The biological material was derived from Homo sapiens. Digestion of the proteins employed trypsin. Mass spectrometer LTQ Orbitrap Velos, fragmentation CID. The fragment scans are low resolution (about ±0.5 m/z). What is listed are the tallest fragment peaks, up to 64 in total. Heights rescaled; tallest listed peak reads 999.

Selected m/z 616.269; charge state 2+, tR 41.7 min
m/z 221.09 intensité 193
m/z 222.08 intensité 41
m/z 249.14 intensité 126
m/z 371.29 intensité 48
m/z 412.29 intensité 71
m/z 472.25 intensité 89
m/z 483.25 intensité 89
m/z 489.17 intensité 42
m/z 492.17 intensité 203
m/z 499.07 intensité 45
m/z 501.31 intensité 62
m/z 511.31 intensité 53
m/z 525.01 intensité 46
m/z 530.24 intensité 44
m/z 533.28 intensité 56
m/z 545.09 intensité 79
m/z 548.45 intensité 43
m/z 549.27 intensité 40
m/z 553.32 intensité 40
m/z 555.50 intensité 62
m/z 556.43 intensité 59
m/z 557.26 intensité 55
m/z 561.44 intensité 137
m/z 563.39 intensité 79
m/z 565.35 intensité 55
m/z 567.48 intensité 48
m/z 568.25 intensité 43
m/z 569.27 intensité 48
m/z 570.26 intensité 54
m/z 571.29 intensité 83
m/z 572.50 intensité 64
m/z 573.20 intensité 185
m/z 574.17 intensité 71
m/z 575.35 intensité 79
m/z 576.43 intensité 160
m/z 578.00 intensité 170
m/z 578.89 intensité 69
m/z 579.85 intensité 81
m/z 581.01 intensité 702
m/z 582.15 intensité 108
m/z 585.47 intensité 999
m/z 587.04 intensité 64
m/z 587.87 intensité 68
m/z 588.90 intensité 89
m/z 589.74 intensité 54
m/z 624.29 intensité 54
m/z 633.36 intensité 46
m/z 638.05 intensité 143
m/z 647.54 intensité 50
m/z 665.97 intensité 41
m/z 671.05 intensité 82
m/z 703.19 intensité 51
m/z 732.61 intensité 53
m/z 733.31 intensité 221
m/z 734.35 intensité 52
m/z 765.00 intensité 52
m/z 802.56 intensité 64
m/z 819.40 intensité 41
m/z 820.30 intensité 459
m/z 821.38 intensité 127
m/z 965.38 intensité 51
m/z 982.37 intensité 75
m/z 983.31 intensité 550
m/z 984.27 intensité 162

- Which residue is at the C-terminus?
  Arginine, R.

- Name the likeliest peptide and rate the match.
  TFYSC(cam)TTEGR(+10) (99%)

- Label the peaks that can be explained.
  a2 (221.09), b2 (249.14), y3 (371.29), b3 (412.29), y4 (472.25), y8-H2O^2 (483.25), y8^2 (492.17), y5 (573.20), y5 iso1 (574.17), y6 (733.31), y6 iso1 (734.35), y7 (820.30), y7 iso1 (821.38), y8-H2O (965.38), y8 (983.31), y8 iso1 (984.27)

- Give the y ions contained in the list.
  y3, y4, y5, y6, y7 and y8.

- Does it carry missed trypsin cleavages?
  Missed cleavages: none.

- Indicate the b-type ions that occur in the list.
  b2 and b3.